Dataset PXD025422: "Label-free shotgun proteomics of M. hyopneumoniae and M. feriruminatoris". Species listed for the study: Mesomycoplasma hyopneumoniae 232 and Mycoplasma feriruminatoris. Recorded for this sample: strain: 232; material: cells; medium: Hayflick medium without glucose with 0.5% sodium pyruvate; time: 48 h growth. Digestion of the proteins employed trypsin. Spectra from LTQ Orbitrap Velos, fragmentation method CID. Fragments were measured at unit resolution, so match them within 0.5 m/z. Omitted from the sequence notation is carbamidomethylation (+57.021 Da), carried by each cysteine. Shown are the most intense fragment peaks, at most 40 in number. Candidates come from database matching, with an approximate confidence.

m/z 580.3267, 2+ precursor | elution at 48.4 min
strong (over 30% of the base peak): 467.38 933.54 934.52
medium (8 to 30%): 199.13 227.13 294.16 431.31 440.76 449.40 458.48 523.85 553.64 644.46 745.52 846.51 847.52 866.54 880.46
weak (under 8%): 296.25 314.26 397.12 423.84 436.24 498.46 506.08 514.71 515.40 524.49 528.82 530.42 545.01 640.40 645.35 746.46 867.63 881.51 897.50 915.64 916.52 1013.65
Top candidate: LLSTTNVHFK (confident)
Modified residues: none
Formula: C53H86N14O15
Calculated mass: 1158.6397 Da
Explained intensity: 79%
Cleavages seen: 9 of 9
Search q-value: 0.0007
Protein's organism: Mesomycoplasma hyopneumoniae
Peaks accounted for: 933.54 y8, 467.38 y8++, 934.52 y8 M+1, 523.85 y9++, 745.52 y6, 846.51 y7, 458.48 y8-H2O++, 199.13 a2, 227.13 b2, 644.46 y5, 431.31 y3, 294.16 y2, 866.54 b8, 847.52 y7 M+1, 746.46 y6 M+1, 530.42 y4, 915.64 y8-H2O, 1013.65 b9, 645.35 y5 M+1, 296.25 b3-H2O, 314.26 b3, 423.84 y7++, 867.63 b8 M+1